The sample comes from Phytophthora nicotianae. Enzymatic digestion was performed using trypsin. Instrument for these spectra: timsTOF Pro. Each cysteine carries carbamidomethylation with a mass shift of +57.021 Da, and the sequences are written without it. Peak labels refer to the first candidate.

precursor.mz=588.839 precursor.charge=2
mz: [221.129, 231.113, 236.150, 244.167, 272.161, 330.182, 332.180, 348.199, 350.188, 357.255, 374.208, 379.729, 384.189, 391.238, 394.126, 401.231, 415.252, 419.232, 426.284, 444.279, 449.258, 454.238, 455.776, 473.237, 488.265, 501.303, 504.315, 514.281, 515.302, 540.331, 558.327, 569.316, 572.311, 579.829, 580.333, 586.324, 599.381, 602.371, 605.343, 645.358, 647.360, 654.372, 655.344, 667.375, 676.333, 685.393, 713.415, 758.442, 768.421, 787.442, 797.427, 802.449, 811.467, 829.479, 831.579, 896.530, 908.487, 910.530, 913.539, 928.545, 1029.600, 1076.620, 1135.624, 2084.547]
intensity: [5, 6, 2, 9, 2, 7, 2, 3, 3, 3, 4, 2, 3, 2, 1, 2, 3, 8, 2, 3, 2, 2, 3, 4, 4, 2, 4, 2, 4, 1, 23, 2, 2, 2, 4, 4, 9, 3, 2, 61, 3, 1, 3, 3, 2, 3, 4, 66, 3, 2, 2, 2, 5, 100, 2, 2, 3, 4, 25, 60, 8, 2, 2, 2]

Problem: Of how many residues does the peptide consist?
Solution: Residues: 12.

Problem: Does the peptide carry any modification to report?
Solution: Nope.

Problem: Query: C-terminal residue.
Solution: It is lysine (K).

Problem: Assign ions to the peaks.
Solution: 244.167 (y2) | 357.255 (y3) | 444.279 (y4) | 501.303 (y5) | 558.327 (y6) | 645.358 (y7) | 758.442 (y8) | 379.729 (y8²⁺) | 829.479 (y9) | 928.545 (y10) | 1029.600 (y11) | 515.302 (y11²⁺) | 419.232 (b4) | 811.467 (y9-H2O) | 910.530 (y10-H2O) | 455.776 (y10-H2O²⁺) | 231.113 (b2-H2O) | 330.182 (b3-H2O) | 221.129 (a2) | 391.238 (a4) | 579.829 (prec-H2O²⁺) | 580.333 (prec-NH3²⁺) | 272.161 (int(TVA))

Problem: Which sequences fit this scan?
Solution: FTVALSGGSLPK
Match confidence: 99%

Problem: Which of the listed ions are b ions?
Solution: b4.

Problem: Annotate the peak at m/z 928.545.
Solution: The identity of the m/z 928.545 peak is y10: the last 10 residues (VALSGGSLPK), charge 1+.

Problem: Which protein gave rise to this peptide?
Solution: 6-phosphogluconolactonase (AM587_10010997, W2G363), residues 34 to 45.